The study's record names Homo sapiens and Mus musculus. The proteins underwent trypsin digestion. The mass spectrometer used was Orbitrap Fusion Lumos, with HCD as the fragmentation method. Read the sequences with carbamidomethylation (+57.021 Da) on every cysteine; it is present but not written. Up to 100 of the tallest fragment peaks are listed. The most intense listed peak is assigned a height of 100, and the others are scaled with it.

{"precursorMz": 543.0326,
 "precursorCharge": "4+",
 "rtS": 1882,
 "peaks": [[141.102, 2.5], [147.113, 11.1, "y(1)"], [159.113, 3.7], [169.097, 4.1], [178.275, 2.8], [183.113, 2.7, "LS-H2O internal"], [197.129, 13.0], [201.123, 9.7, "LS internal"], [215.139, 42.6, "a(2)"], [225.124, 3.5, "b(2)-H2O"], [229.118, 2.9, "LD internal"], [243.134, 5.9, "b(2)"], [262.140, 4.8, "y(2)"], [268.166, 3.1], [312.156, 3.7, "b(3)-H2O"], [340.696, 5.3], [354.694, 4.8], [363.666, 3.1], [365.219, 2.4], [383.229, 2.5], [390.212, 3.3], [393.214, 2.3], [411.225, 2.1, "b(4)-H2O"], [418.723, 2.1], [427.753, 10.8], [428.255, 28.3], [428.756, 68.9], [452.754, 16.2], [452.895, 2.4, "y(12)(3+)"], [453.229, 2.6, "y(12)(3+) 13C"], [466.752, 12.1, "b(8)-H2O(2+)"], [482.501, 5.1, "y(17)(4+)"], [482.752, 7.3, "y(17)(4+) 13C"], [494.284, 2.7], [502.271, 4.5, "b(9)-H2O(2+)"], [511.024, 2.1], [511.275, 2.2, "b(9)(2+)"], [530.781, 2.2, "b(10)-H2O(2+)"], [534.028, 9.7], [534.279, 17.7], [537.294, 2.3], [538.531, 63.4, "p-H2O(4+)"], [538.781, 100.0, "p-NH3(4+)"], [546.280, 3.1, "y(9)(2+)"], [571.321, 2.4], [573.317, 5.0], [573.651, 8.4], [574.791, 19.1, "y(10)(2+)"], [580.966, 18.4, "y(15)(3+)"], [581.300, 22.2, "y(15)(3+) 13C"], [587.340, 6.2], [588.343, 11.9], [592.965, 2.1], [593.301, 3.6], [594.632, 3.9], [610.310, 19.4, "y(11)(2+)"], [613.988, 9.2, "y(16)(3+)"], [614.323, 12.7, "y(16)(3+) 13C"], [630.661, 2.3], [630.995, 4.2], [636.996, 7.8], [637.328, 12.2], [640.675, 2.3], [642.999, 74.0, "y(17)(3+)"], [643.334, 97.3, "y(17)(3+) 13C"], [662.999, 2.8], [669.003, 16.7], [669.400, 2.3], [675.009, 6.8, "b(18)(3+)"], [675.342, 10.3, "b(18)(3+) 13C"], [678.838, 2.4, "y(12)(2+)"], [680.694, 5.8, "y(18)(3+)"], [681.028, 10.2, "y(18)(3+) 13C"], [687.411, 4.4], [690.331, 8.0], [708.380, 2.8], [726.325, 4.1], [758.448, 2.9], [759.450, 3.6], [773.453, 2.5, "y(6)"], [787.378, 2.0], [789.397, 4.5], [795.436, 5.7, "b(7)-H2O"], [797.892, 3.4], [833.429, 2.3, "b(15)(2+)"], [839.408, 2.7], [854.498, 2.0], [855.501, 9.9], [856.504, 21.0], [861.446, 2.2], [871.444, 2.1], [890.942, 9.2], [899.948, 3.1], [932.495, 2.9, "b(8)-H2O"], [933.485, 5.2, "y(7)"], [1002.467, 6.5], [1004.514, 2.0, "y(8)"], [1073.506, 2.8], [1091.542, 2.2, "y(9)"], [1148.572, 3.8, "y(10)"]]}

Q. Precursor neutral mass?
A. Take the m/z, subtract 1.00728, multiply what remains by 4, and you get 2168.101 Da.

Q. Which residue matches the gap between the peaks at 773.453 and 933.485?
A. A difference of 160.032 is observed; it matches cysteine (C) with carbamidomethylation, residue mass 160.031.

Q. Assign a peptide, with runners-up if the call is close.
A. ELSVIRDHAGSACLRELDK
Match confidence: confident